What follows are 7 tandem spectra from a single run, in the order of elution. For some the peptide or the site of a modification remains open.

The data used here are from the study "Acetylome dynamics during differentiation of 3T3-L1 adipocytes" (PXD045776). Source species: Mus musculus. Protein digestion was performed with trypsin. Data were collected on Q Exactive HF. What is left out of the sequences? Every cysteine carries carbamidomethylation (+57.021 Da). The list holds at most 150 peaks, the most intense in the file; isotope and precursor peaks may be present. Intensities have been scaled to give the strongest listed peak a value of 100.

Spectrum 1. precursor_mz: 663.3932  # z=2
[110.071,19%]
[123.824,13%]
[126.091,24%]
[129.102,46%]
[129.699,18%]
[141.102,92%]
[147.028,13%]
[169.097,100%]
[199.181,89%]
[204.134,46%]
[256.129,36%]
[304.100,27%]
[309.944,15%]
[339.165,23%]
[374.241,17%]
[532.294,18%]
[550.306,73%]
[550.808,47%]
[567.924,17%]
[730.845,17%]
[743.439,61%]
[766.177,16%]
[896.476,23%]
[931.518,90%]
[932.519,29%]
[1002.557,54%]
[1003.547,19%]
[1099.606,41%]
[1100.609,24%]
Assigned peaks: y2+ (204.134), y4+ (374.241), y8+ (743.439), y10+ (931.518), y11+ (1002.557), y12+ (1099.606), y12++ (550.306), y1-H2O+ (129.102), a2+ (199.181), PA-CO internal (141.102), PA internal (169.097), PAS internal (256.129), immonium K(ac)-NH3 (126.091), y12++ isotope (550.808), y10+ isotope (932.519), y12+ isotope (1100.609)
Candidates, best first:
1. IIPASTGAAK(ac)AVGK | good

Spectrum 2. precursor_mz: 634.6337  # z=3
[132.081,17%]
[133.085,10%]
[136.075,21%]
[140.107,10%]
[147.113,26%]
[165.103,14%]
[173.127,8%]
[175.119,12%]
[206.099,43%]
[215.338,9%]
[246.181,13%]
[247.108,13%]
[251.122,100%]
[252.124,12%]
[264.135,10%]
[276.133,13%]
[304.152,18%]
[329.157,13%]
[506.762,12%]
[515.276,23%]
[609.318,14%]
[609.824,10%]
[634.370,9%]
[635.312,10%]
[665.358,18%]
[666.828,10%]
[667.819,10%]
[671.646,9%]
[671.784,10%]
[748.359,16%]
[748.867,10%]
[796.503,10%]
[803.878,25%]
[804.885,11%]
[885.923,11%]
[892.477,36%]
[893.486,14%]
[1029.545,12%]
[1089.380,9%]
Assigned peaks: y1+ (147.113), y2+ (246.181), y6+ (665.358), y9+ (1029.545), y9++ (515.276), y11++ (609.318), y12++ (666.828), y13++ (748.359), y15++ (885.923), y9-NH3++ (506.762), y14-NH3++ (803.878), a2+ (251.122), FQ internal (276.133), immonium Y (136.075), a2+ isotope (252.124), y11++ isotope (609.824), y13++ isotope (748.867)
Candidates, best first:
1. MFQYDSTHGK(ac)FNGTVK | firm

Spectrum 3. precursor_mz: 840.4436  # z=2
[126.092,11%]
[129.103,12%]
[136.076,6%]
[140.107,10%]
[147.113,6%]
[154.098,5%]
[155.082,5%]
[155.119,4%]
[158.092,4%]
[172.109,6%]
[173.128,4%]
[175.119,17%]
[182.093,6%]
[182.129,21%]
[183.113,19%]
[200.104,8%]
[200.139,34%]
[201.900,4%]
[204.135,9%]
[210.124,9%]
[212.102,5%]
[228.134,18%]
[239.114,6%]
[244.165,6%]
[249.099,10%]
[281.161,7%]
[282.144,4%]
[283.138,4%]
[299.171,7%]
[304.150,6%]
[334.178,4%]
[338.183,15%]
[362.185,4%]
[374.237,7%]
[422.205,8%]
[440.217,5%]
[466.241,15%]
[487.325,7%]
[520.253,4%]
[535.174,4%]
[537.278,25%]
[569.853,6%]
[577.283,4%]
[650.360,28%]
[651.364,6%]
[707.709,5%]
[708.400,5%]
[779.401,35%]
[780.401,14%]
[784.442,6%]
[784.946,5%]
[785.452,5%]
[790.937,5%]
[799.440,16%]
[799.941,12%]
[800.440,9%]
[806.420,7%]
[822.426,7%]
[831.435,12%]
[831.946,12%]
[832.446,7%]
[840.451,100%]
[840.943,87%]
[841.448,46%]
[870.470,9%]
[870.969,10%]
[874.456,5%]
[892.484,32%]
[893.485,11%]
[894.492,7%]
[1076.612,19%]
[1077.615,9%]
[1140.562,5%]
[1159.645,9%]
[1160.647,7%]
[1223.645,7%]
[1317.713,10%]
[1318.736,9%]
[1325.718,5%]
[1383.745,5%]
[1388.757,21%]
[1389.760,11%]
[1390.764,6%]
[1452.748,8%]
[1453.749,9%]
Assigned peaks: y1+ (175.119), y2+ (338.183), y3+ (466.241), y4+ (537.278), y5+ (650.360), y6+ (779.401), y7+ (892.484), y8+ (1076.612), y9+ (1223.645), y12+ (1452.748), b2+ (228.134), b3+ (299.171), y1-NH3+ (158.092), y4-NH3+ (520.253), y9-CH4SO+ (1159.645), y11-CH4SO+ (1317.713), y12-CH4SO+ (1388.757), b2-H2O+ (210.124), b3-H2O+ (281.161), b3-NH3+ (282.144), b5-NH3+ (440.217), a2+ (200.139), precursor-H2O++ (831.435), AQ-CO internal (172.109), AQ internal (200.104), immonium Y (136.076), y5+ isotope (651.364), y6+ isotope (780.401), y7+ isotope (893.485), y7+ 2nd isotope (894.492), y8+ isotope (1077.615), y9-CH4SO+ isotope (1160.647), y12-CH4SO+ isotope (1389.760), y12-CH4SO+ 2nd isotope (1390.764), y12+ isotope (1453.749)
Candidates, best first:
1. QVAGTM(ox)K(prop)LELAQYR | good

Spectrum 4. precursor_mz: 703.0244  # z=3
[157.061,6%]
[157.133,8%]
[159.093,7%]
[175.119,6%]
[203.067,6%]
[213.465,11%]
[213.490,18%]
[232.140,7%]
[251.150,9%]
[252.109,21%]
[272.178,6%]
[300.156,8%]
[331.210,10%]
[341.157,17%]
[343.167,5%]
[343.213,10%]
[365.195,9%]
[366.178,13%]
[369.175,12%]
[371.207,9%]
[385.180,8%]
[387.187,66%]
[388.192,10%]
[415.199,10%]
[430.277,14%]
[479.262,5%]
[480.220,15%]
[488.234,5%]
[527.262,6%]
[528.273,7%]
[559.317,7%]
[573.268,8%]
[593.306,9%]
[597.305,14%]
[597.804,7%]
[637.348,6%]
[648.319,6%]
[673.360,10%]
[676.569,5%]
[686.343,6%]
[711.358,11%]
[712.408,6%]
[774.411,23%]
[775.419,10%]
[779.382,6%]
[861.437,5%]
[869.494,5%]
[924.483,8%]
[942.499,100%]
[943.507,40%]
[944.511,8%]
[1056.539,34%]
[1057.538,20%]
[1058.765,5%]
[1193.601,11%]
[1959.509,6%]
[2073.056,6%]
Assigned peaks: y1+ (175.119), y2+ (232.140), y3+ (331.210), y4+ (430.277), y5+ (559.317), y6+ (673.360), y7+ (774.411), y9+ (942.499), y10+ (1056.539), y11+ (1193.601), y11++ (597.305), y13++ (711.358), b2+ (203.067), b3+ (387.187), b4+ (573.268), b5+ (686.343), y9-H2O+ (924.483), b3-H2O+ (369.175), IH internal (251.150), HN internal (252.109), DK(prop) internal (300.156), K(prop)W-CO internal (343.213), IHN internal (365.195), DIH internal (366.178), K(prop)W internal (371.207), WID internal (415.199), IDIH internal (479.262), DIHN internal (480.220), immonium W (159.093), b3+ isotope (388.192), y11++ isotope (597.804), y7+ isotope (775.419), y9+ isotope (943.507), y9+ 2nd isotope (944.511), y10+ isotope (1057.538)
Candidates, best first:
1. SDK(prop)WIDIHNPATNEVVGR | good

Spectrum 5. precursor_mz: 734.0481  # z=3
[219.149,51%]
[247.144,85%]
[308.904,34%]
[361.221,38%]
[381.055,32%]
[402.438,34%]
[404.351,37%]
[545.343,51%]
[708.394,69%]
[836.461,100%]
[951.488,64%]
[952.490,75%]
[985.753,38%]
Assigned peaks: y3+ (361.221), y4+ (545.343), y5+ (708.394), y7+ (836.461), y8+ (951.488), b2+ (247.144), a2+ (219.149), y8+ isotope (952.490)
Candidates, best first:
1. VFLLGEEVAQYDGAYK(prop)VSR | tentative

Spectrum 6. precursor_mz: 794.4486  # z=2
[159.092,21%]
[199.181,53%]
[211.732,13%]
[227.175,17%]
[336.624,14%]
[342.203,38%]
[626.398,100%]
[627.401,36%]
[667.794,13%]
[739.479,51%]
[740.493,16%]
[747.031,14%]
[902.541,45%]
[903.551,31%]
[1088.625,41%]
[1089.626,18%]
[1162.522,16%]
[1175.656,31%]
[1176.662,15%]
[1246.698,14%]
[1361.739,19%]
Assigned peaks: y5+ (626.398), y6+ (739.479), y7+ (902.541), y8+ (1088.625), y9+ (1175.656), y10+ (1246.698), y11+ (1361.739), b2+ (227.175), b3+ (342.203), a2+ (199.181), immonium W (159.092), y5+ isotope (627.401), y7+ isotope (903.551), y8+ isotope (1089.626), y9+ isotope (1176.662)
Candidates, best first:
1. LLDASWYLPK(prop)LGR | good

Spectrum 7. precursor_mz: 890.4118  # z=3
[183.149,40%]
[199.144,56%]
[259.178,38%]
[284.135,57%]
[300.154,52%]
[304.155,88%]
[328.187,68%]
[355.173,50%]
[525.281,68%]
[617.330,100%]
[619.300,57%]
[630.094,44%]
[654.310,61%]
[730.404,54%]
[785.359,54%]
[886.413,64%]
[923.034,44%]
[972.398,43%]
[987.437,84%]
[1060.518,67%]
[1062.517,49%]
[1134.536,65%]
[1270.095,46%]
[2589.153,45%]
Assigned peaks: y3+ (284.135), y4+ (355.173), y5+ (525.281), y6+ (654.310), y7+ (785.359), y8+ (886.413), y9+ (987.437), y10+ (1134.536), VVE internal (328.187)
Candidates, best first:
1. WGEAGAEYVVESTGVFTTMEK(ac)AGAH | good